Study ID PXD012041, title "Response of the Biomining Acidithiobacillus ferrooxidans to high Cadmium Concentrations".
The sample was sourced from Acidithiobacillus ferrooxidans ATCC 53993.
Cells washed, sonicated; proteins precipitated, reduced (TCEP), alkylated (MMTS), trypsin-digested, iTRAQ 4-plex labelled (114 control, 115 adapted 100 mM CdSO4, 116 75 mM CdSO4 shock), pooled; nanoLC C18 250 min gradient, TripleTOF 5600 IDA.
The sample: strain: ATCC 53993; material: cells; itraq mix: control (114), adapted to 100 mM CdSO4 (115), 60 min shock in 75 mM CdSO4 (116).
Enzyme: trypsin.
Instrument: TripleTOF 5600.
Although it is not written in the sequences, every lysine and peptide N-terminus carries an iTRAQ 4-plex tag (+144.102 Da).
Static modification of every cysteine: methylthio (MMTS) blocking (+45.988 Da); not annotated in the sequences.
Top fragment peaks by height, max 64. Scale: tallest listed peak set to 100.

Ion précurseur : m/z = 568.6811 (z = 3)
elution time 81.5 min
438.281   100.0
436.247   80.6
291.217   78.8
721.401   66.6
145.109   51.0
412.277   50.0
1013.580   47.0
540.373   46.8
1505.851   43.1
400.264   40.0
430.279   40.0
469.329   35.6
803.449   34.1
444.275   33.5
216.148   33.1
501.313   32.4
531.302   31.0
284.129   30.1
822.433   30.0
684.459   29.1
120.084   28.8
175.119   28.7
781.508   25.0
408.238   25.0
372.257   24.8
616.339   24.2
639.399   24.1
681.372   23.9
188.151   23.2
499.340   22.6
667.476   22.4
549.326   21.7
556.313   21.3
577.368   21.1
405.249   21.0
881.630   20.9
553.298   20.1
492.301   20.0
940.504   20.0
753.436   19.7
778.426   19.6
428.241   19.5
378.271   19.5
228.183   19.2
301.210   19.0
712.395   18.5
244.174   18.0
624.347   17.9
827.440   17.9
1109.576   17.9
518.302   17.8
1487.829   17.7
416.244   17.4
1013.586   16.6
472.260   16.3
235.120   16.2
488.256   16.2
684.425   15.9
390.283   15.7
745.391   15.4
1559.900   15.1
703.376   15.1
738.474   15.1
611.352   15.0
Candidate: APVKVVTPADFK (99%)
Theoretical neutral mass: 1703.0347 Da | Error: -7.8 ppm | Share of listed intensity explained: 27% | Backbone bonds with an ion: 7 of 11 | Measured neutral mass: 1703.021 Da
Peak identities:
438.281   100.0 "y2"
436.247   80.6 "?"
291.217   78.8 "y1"
721.401   66.6 "y5"
145.109   51.0 "whole tag"
412.277   50.0 "?"
1013.580   47.0 "?"
540.373   46.8 "?"
1505.851   43.1 "?"
400.264   40.0 "?"
430.279   40.0 "?"
469.329   35.6 "int PVK"
803.449   34.1 "?"
444.275   33.5 "?"
216.148   33.1 "b1"
501.313   32.4 "?"
531.302   31.0 "?"
284.129   30.1 "?"
822.433   30.0 "y6"
684.459   29.1 "b4"
120.084   28.8 "?"
175.119   28.7 "?"
781.508   25.0 "?"
408.238   25.0 "?"
372.257   24.8 "?"
616.339   24.2 "?"
639.399   24.1 "?"
681.372   23.9 "?"
188.151   23.2 "a1"
499.340   22.6 "?"
667.476   22.4 "?"
549.326   21.7 "?"
556.313   21.3 "?"
577.368   21.1 "?"
405.249   21.0 "?"
881.630   20.9 "?"
553.298   20.1 "?"
492.301   20.0 "?"
940.504   20.0 "?"
753.436   19.7 "?"
778.426   19.6 "?"
428.241   19.5 "?"
378.271   19.5 "?"
228.183   19.2 "?"
301.210   19.0 "?"
712.395   18.5 "?"
244.174   18.0 "?"
624.347   17.9 "y4"
827.440   17.9 "?"
1109.576   17.9 "?"
518.302   17.8 "?"
1487.829   17.7 "?"
416.244   17.4 "?"
1013.586   16.6 "?"
472.260   16.3 "?"
235.120   16.2 "?"
488.256   16.2 "?"
684.425   15.9 "?"
390.283   15.7 "?"
745.391   15.4 "?"
1559.900   15.1 "?"
703.376   15.1 "y5-H2O"
738.474   15.1 "?"
611.352   15.0 "?"